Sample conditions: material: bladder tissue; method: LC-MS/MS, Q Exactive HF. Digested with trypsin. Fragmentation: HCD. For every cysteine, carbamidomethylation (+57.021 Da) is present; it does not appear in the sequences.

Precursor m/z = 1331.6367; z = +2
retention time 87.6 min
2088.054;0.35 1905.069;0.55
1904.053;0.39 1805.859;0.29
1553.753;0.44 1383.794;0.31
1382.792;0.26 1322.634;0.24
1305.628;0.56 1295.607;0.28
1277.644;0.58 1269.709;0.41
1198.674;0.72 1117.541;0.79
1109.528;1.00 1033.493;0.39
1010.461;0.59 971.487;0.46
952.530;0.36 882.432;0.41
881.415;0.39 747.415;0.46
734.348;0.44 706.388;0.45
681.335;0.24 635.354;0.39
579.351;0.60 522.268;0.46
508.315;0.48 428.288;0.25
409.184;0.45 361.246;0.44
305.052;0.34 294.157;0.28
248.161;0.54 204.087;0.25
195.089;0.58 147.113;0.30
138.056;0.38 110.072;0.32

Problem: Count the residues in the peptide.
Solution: Residue count: 23.

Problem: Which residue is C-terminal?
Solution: Lysine (K)

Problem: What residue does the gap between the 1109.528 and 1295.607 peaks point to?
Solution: The gap amounts to 186.079; the matching residue is tryptophan (W) at residue mass 186.079.

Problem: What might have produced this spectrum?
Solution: ALEDPAHFEVWCQNTGEVAFLTK (confidence 99%)

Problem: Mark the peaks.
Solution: b10 1109.53 | y19(2+) 1117.54 | y5 579.35 | b9 1010.46 | y2 248.16 | y4 508.32 | b7 734.35 | y13 1553.75 | y3 361.25 | y15-H2O(2+) 882.43 | b8 881.42 | y17(2+) 1033.49 | imm(H) 110.07 | y1 147.11 | b11 1295.61 | prec-H2O(2+) 1322.63 | int(PAHFEV) 681.34

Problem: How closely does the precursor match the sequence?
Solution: The expected m/z is 1331.6339, making the error +2.1 ppm.

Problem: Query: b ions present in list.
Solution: b7, b8, b9, b10 and b11.

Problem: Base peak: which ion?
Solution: The peak at m/z 1109.528 is assigned to b10, which represents the first 10 residues (ALEDPAHFEV), charge 1+.